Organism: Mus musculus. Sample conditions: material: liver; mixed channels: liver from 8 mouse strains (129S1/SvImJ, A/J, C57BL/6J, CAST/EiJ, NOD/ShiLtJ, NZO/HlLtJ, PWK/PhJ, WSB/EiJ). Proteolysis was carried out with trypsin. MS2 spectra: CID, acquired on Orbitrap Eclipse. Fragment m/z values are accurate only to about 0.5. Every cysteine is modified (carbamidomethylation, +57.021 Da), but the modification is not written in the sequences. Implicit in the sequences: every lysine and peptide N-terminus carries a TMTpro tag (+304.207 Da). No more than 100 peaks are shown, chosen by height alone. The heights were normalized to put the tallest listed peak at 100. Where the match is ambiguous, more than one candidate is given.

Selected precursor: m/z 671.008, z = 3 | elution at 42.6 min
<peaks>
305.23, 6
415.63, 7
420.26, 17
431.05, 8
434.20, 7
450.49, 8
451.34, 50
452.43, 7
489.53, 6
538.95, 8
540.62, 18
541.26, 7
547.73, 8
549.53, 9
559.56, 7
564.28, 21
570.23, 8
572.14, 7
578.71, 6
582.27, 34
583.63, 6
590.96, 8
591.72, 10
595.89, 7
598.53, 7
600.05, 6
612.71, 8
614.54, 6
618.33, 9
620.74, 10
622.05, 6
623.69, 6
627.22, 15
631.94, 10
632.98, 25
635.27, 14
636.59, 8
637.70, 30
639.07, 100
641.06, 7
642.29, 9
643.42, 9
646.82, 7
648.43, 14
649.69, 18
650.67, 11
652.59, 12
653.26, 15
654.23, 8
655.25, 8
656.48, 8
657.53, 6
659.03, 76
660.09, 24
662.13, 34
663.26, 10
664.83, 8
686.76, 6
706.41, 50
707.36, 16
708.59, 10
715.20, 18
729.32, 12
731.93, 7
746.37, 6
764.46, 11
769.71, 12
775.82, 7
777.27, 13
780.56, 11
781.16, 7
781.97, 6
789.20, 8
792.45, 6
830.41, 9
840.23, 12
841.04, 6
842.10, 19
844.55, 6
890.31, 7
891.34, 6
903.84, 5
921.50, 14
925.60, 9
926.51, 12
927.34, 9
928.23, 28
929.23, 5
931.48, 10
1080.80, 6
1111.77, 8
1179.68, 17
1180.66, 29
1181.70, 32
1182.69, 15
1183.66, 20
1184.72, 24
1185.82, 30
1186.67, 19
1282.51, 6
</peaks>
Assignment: ENPSANYTTM[Oxidation]MK
Estimated confidence: 0.85
Could also be: ENPSANYTTMM[Oxidation]K (confidence 0.10)
Elemental formula: C73[13C]14H141N17[15N]4O28S2
Theoretical neutral mass: 2010.0047 Da
Bond coverage: 7 of 11
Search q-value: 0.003
Protein's organism: Mus musculus
Fragment matches (first sequence):
- 434.20: b1
- 451.34: y1
- 452.43: y1 isotope
- 547.73: y6 2+
- 564.28: y2-H2O
- 582.27: y2
- 632.98: b9-H2O 2+
- 706.41: b10-H2O 2+
- 729.32: y3
- 830.41: y4
- 931.48: y5
- 1181.70: b8
- 1182.69: b8 isotope
- 1282.51: b9